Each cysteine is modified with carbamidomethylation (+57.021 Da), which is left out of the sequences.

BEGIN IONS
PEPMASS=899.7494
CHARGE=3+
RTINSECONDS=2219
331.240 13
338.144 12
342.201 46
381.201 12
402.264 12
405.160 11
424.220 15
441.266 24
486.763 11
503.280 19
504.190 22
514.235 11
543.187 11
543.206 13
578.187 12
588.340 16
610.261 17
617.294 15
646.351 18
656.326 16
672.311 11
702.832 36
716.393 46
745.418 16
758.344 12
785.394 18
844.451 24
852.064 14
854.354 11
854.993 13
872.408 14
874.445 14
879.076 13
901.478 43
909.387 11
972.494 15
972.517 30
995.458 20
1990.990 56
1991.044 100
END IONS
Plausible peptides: {"TTGFCAGADLGELGGGGGM[Oxidation]AGGAAGGEAALK": "90%"}
Molecular formula: C110H177N33O42S2 | Monoisotopic mass: 2696.2170 Da | Cleavages seen: 9 of 30 | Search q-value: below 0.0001 | Protein match: Multifunctional fatty acid oxidation complex subunit alpha FadJ (CCNA_00074, A0A0H3C4F3)
Marked peaks: 716.393 = y(8) | 901.478 = y(11) | 702.832 = y(18) 2+ | 972.517 = y(12) | 844.451 = y(10) | 588.340 = y(6) | 617.294 = y(15) 2+ | 331.240 = y(3) | 402.264 = y(4) | 486.763 = y(12) 2+

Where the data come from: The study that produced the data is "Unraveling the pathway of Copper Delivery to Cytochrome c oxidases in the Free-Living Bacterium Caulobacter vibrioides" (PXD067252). Sample origin: Caulobacter vibrioides NA1000. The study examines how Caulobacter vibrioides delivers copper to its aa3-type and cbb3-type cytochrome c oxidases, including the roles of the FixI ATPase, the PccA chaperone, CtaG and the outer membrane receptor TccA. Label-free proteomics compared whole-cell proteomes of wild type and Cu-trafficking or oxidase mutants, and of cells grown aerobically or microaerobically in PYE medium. Recorded for this sample: strain: NA1000; material: whole cells. Proteolysis: trypsin. Analysis was carried out on timsTOF Pro.